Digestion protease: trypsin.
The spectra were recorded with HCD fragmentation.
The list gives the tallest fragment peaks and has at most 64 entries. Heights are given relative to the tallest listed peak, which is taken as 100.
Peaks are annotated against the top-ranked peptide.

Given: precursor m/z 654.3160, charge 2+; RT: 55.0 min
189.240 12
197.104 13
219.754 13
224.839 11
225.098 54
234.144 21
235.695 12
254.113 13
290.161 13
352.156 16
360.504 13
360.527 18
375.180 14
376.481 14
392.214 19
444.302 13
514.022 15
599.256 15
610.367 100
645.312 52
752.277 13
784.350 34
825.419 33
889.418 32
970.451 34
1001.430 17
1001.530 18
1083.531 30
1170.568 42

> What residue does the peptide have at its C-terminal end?
K, lysine.

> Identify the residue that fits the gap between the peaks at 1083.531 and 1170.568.
Subtraction gives 87.037, which matches the residue mass of serine (S) (87.032).

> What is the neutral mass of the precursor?
1306.617 Da; that is (m/z − 1.00728) times 2.

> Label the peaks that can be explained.
y2	234.14
y4	392.21
y8	784.35
y10	970.45
y11	1083.53
y12	1170.57
b2	225.10
a2	197.10
precursor-H2O++	645.31

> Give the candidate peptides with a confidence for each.
1. HSLSVSSSMSASK | confident